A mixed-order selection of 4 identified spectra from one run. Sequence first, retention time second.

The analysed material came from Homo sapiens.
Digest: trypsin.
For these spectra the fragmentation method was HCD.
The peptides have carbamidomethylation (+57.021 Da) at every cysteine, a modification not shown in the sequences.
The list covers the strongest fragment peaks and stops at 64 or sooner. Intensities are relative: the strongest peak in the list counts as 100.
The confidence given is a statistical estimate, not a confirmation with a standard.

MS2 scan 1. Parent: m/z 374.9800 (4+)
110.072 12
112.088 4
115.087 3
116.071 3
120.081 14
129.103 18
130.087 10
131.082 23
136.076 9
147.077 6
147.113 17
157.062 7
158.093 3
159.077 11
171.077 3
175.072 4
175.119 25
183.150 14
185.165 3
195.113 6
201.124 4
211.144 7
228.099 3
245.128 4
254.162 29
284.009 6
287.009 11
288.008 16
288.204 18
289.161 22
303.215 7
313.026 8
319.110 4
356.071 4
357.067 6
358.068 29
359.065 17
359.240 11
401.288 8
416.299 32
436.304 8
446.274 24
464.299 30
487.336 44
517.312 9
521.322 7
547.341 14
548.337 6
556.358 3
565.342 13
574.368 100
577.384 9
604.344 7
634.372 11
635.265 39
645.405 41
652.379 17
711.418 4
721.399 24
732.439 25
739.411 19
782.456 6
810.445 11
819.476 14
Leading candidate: LPRPLTSSASAIRK
Conf.: 99%
Lower-ranked matches: none in contention
Matched peaks: y1+ at 147.113; y2+ at 303.215; y3+ at 416.299; y4+ at 487.336; y5+ at 574.368; y6+ at 645.405; y7+ at 732.439; y8+ at 819.476; b2+ at 211.144; b4+ at 464.299; b5+ at 577.384; y1-H2O+ at 129.103; y1-NH3+ at 130.087; y5-H2O+ at 556.358; b3-H2O++ at 175.119; a2+ at 183.150; a4+ at 436.304; internal SA-CO at 131.082; internal SS-CO at 147.077; internal SS-H2O at 157.062; internal SA at 159.077; internal SS at 175.072; internal PR at 254.162; internal PRPLTS at 652.379; imm. R-NH3 at 112.088
tR = 70.3 min

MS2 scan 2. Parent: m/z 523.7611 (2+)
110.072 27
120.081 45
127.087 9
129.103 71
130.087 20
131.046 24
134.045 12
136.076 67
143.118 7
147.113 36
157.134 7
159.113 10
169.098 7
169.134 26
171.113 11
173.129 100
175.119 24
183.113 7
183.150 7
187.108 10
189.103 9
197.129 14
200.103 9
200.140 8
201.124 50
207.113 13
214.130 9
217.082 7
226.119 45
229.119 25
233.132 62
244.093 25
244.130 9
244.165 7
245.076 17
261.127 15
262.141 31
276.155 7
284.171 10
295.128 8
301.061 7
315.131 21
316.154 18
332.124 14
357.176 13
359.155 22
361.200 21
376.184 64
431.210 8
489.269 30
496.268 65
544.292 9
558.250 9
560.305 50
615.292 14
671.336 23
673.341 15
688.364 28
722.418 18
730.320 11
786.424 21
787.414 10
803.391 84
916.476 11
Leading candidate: [Carbamyl]-SLDQAINDK
Conf.: 99%
Lower-ranked matches: none in contention
Matched peaks: y1+ at 147.113; y2+ at 262.141; y3+ at 376.184; y4+ at 489.269; y5+ at 560.305; y6+ at 688.364; y7+ at 803.391; y8+ at 916.476; b1+ at 131.046; b2+ at 244.130; b3+ at 359.155; b5+ at 558.250; b6+ at 671.336; y1-H2O+ at 129.103; y1-NH3+ at 130.087; b2-H2O+ at 226.119; internal DQA at 315.131; internal LDQ at 357.176
tR = 93.1 min

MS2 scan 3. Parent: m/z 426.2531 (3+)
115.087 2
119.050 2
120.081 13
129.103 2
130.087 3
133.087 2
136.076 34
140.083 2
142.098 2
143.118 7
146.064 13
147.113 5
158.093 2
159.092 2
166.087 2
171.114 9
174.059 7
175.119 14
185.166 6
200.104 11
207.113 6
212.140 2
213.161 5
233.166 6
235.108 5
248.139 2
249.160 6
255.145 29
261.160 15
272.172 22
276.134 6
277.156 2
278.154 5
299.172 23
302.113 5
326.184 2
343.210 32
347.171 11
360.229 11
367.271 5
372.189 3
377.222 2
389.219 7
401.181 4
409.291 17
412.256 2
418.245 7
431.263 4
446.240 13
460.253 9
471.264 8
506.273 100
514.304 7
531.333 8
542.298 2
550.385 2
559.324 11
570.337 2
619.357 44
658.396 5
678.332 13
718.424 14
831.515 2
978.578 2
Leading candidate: VAQFLVIYAPR
Conf.: 99%
Lower-ranked matches: none in contention
Matched peaks: y1+ at 175.119; y2+ at 272.172; y3+ at 343.210; y4+ at 506.273; y5+ at 619.357; y6+ at 718.424; y7+ at 831.515; y8+ at 978.578; b2+ at 171.114; b3+ at 299.172; b4+ at 446.240; b5+ at 559.324; b6+ at 658.396; y1-NH3+ at 158.093; y2-NH3+ at 255.145; y3-NH3+ at 326.184; b5-NH3+ at 542.298; a2+ at 143.118; a4+ at 418.245; a5+ at 531.333; internal LV-CO at 185.166; internal AQ at 200.104; internal YA-CO at 207.113; internal LV at 213.161; internal FL-CO at 233.166; internal YA at 235.108; internal QF-CO at 248.139; internal IY-CO at 249.160; internal FL at 261.160; internal QF at 276.134; internal IY at 277.156; internal AQF at 347.171; internal FLV at 360.229; internal QFL at 389.219; internal AQFL at 460.253; imm. F at 120.081; imm. Y at 136.076
tR = 189.1 min

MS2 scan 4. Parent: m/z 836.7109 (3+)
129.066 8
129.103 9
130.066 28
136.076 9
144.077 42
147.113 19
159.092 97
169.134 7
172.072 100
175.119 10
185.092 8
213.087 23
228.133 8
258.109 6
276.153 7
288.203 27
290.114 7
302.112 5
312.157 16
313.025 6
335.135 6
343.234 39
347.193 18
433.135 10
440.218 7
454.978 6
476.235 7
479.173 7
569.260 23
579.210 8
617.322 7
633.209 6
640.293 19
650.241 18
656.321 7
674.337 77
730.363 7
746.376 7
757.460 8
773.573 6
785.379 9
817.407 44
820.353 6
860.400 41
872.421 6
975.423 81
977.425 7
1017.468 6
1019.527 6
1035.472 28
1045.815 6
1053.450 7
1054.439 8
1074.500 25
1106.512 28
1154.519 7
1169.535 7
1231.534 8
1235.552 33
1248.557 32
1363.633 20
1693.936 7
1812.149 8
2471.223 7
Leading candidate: [Carbamyl]-QYDEALNKQDWVDGEPTEAEK
Conf.: 99%
Lower-ranked matches: none in contention
Matched peaks: y1+ at 147.113; y2+ at 276.153; y3+ at 347.193; y4+ at 476.235; y6+ at 674.337; y8+ at 860.400; y9+ at 975.423; y10+ at 1074.500; b1+ at 172.072; b2+ at 335.135; b4+ at 579.210; b5+ at 650.241; b10+ at 1248.557; y1-H2O+ at 129.103; y6-H2O+ at 656.321; b3-NH3+ at 433.135; b10-NH3+ at 1231.534; a1+ at 144.077; internal LN at 228.133; internal DW at 302.112; imm. Y at 136.076; imm. W at 159.092
tR = 141.2 min